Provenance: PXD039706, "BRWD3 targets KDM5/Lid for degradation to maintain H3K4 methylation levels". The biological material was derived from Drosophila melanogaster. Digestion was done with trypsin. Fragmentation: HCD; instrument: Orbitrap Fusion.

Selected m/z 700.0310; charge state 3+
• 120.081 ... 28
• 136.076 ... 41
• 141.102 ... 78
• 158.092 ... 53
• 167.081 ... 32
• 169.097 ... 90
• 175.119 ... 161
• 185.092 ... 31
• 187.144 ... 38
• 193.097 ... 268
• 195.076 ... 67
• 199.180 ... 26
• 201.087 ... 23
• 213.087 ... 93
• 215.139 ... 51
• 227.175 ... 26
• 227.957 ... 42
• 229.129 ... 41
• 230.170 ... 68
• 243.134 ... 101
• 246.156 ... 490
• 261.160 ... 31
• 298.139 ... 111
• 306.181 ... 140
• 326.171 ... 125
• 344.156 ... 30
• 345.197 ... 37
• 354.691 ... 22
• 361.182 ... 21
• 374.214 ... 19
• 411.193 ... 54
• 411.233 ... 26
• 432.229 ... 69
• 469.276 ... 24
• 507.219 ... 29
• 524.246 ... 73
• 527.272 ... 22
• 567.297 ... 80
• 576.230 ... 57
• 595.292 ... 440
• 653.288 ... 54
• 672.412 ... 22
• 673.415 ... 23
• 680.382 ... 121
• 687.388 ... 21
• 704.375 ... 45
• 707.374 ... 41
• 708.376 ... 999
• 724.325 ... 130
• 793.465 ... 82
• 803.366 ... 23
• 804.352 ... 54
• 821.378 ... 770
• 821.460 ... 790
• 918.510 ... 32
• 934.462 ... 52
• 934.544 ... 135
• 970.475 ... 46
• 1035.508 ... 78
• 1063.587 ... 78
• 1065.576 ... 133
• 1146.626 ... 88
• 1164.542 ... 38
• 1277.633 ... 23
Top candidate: (tmt)-DSYLILETLPAEYDAR (90%)
Modifications: a TMT 6/10/11-plex tag on the N-terminus | Theoretical neutral mass: 2097.0833 Da | Precursor error: -5.8 ppm | Bonds covered: 15 of 15 | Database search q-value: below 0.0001 | Protein: 26S proteasome regulatory complex subunit p50 (Rpt5, Q9V3V6) | Species: Drosophila melanogaster | Measured neutral mass: 2097.071 Da | Residues whose order the peaks leave open: none
Assignments:
  136.076 imm(Y)
  141.102 internal PA-CO
  158.092 y1-NH3
  169.097 internal PA
  175.119 y1
  187.144 internal TL-CO
  199.180 internal LI-CO
  201.087 internal AE
  215.139 internal TL
  227.175 internal LI
  229.129 y2-NH3
  230.170 whole tag
  243.134 internal LE
  246.156 y2
  298.139 internal PAE
  344.156 y3-NH3
  345.197 b1
  361.182 y3
  411.193 y7++
  432.229 b2
  507.219 y4-NH3
  524.246 y4
  567.297 a3
  576.230 internal PAEYD
  595.292 b3
  653.288 y5
  680.382 a4
  708.376 b4
  724.325 y6
  793.465 a5
  803.366 y7-H2O
  804.352 y7-NH3
  821.378 y7
  821.460 b5
  934.462 y8
  934.544 b6
  1035.508 y9
  1063.587 b7
  1146.626 b8-H2O
  1164.542 y10
  1277.633 y11